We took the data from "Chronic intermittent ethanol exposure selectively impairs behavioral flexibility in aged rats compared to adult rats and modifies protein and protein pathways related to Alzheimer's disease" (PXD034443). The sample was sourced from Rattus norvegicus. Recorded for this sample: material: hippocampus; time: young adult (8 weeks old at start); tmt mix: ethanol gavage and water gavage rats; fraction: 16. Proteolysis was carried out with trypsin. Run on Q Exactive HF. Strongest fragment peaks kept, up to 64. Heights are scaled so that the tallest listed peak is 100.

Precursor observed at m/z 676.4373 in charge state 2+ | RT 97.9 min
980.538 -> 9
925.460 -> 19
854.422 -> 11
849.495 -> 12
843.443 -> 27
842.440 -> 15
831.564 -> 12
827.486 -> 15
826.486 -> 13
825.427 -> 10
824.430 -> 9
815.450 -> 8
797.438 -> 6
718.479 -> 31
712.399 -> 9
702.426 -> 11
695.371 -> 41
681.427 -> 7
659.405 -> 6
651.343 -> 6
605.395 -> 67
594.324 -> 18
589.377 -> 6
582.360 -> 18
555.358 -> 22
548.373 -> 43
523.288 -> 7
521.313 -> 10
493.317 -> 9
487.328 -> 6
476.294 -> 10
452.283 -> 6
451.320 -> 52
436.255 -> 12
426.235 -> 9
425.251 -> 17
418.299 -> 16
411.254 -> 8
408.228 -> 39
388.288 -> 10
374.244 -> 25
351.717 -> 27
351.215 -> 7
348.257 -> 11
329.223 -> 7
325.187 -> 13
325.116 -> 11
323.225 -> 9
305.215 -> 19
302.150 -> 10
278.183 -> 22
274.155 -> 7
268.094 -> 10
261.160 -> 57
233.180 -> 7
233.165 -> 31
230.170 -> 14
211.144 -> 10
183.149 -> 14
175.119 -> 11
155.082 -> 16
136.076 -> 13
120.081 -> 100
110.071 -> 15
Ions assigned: 451.32: y1 +K(tmtpro) | 548.37: y2 +P | 605.40: y3 +G | 718.48: y4 +L | 831.56: y5 +L | 261.16: b2 +FL | 408.23: b3 +F | 521.31: b4 +I | 233.17: a2 | 493.32: a4 | 374.24: LFI internal | 487.33: LFIL internal | 120.08: immonium F | 305.22: cleaved tag
Proposed peptide: FLFILLGPK(tmtpro) (prob. 0.99)
Modified residues: a TMTpro tag on K9
Chemical formula: C63[13C]7H111N11[15N]2O13
Error: +0.0 ppm
Intensity explained: 44%
Bonds covered: 7 of 8
Measured neutral mass: 1350.860 Da
Residues the ladder does not order: F1-L2